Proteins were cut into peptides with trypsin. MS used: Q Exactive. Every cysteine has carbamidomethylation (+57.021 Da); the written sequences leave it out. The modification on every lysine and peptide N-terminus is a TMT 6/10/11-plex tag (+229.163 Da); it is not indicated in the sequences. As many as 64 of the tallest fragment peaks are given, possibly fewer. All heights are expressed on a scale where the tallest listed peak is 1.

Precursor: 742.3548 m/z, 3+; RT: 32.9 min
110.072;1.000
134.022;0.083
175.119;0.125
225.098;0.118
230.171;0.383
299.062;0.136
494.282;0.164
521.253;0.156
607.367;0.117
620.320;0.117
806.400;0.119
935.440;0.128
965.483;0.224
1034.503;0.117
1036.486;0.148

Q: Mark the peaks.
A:
* 175.12 = y1
* 521.25 = y4
* 620.32 = y5
* 806.40 = y6
* 935.44 = y7
* 1036.49 = y8
* 494.28 = b2
* 607.37 = b3
* 965.48 = b6
* 1034.50 = b7-H2O
* 225.10 = int(SH)
* 110.07 = Imm-H
* 230.17 = cleaved tag

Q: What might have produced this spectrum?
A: YTIQDDSHTEWVSCVR (firm, 99%)

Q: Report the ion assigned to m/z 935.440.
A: The ion observed at m/z 935.440 is y7. It represents the last 7 residues (EWVSCVR), charge 1+.

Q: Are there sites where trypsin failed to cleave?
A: There are none.

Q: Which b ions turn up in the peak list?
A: b2, b3 and b6.

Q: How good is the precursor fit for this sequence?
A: Calculated m/z 742.3547 implies an error of +0.2 ppm.